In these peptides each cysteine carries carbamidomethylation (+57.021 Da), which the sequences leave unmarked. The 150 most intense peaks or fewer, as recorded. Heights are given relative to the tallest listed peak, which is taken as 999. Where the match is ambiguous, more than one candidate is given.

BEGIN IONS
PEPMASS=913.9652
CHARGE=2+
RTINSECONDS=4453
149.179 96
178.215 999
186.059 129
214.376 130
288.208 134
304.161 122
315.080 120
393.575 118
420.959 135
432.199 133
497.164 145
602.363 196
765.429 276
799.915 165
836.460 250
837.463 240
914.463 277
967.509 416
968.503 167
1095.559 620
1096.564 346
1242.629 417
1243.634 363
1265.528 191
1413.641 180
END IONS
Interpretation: EVNK(gg)FQMAYSNLLR (near certain, 99%)
Error: +0.7 ppm
Intensity explained: 54%
Cleavages seen: 8 of 13
Protein match: Signal recognition particle 14 kDa protein (SRP14, P37108)
Position in protein: 75-88
Species: Homo sapiens
Neutral mass: 1825.916 Da
Assigned peaks: 288.208 y2, 602.363 y5, 765.429 y6, 799.915 y12 2+, 836.460 y7, 837.463 y7 isotope, 967.509 y8, 1095.559 y9, 1096.564 y9 isotope, 1242.629 y10, 1243.634 y10 isotope

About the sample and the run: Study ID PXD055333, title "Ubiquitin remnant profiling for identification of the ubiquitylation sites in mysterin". Species of origin: Homo sapiens. Sample details: strain: HEK293T; material: cells; extract: K-ε-GG ubiquitin remnant peptide enrichment. Cleavage enzyme: trypsin. Fragmentation was carried out by HCD, with Orbitrap Fusion Lumos as the instrument.